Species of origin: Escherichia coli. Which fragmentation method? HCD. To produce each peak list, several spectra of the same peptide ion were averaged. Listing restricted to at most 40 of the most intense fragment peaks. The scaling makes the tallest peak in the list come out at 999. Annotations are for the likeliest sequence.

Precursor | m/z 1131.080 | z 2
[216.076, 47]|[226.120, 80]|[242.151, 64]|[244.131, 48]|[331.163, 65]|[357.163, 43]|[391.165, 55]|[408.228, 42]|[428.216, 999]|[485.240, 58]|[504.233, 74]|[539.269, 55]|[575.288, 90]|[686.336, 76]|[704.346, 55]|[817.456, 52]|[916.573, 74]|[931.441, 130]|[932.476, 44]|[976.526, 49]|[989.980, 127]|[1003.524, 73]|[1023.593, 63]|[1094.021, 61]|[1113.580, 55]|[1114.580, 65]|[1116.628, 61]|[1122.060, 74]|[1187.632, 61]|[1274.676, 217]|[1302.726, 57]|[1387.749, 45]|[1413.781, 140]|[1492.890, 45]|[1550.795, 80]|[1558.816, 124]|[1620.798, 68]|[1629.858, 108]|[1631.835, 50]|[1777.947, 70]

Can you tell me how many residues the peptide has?
Length: 21 residues.

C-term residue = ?
Lysine [K].

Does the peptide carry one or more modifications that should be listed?
No, none.

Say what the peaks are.
242.151 → b2
391.165 → int. NEF
428.216 → int. AENI
485.240 → b4
686.336 → b6-NH3
817.456 → y7
932.476 → y8
1003.524 → y9
1116.628 → y10
1122.060 → prec-H2O++
1187.632 → y11
1274.676 → y12
1387.749 → y13
1558.816 → y15
1629.858 → y16

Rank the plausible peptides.
* LQNEFAGNISALADAENISRK (0.99)

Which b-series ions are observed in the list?
b2 and b4.

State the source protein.
Protein SopB (sopB, P62558), residues 171 to 191.

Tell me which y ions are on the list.
y7, y8, y9, y10, y11, y12, y13, y15 and y16.

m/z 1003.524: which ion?
It is y9 at m/z 1003.524: the last 9 residues (ADAENISRK), charge 1+.